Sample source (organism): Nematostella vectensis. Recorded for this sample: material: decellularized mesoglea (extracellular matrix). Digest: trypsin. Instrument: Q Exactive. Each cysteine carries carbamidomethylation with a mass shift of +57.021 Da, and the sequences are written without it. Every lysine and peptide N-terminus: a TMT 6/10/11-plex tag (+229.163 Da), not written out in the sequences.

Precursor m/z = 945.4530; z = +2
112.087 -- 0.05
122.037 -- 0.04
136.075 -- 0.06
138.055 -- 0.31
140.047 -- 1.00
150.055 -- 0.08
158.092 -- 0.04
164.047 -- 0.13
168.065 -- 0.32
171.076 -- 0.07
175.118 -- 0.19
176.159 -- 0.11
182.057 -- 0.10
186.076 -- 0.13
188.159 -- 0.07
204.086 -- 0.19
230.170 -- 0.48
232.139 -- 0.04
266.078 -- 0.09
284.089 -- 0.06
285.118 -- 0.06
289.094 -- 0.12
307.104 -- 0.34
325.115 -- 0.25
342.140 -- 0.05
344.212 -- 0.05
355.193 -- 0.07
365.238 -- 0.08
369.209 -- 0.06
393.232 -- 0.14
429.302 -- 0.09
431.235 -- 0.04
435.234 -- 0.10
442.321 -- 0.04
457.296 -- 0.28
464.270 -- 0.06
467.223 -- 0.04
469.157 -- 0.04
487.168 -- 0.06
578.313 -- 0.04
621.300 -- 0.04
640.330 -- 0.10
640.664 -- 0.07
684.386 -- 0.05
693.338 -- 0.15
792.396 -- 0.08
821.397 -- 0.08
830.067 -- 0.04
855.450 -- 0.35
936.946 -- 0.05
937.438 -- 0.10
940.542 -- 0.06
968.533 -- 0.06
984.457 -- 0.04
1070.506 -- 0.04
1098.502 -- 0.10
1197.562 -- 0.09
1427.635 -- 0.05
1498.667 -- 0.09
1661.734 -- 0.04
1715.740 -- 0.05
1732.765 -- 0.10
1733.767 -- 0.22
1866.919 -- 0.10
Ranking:
* YANDQYNPYTAQGR, almost certain, 99%
Calculated monoisotopic mass: 1888.8907 Da
Error: +0.4 ppm
Share of listed intensity explained: 24%
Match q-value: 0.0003
Protein: beta-N-acetylhexosaminidase (NEMVEDRAFT_v1g241973, A7S0E8)
Taxon: Nematostella vectensis
Precursor neutral mass: 1888.891 Da
Order taken from the database: P8-T10, A11-Q12
Explained peaks:
m/z 175.12: y1
m/z 232.14: y2
m/z 431.24: y4
m/z 792.40: y7
m/z 1197.56: y10
m/z 393.23: b1
m/z 464.27: b2
m/z 578.31: b3
m/z 693.34: b4
m/z 821.40: b5
m/z 984.46: b6
m/z 1098.50: b7
m/z 158.09: y1-NH3
m/z 365.24: a1
m/z 1070.51: a7
m/z 936.95: prec-NH3^2
m/z 112.09: immonium R-NH3
m/z 136.08: immonium Y
m/z 230.17: cleaved tag